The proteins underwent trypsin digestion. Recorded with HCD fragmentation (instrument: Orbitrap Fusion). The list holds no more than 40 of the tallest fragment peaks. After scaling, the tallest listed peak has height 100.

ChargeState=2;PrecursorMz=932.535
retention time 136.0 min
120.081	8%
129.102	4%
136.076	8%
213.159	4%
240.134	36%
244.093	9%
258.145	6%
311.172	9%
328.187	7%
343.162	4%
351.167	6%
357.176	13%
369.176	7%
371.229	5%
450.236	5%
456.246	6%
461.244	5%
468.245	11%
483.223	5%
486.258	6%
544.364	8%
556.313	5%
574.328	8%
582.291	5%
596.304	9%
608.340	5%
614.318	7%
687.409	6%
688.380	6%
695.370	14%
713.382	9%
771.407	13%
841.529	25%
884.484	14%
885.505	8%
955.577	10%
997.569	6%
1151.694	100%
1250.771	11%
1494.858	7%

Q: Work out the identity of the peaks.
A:
  544.364 y4
  841.529 y7 +PSL
  955.577 y8 +N
  1151.694 y10 +PV
  1250.771 y11 +V
  258.145 b3 +GTV
  371.229 b4 +L
  486.258 b5 +D
  614.318 b6 +Q
  713.382 b7 +V
  240.134 b3-H2O
  468.245 b5-H2O
  596.304 b6-H2O
  695.370 b7-H2O
  213.159 int(VL)
  244.093 int(DQ)
  311.172 int(PVN)
  328.187 int(VLD)
  343.162 int(DQV)
  357.176 int(LDQ)
  456.246 int(VLDQ)
  461.244 int(PSLY)
  574.328 int(PSLYL)
  608.340 int(PVNPSL)
  687.409 int(PSLYLI)
  136.076 imm. Y

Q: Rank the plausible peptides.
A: GTVLDQVPVNPSLYLIK[Label:13C(6)15N(2)] (0.99)

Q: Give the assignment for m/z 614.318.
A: The annotation at m/z 614.318 is b6, which stands for the first 6 residues (GTVLDQ), charge 1+.

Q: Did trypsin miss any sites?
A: Missed cleavages: none.

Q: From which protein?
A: Spindlin-1 (SPIN1, Q9Y657), residues 74 to 90; the same sequence is also encoded elsewhere (other genes: 1).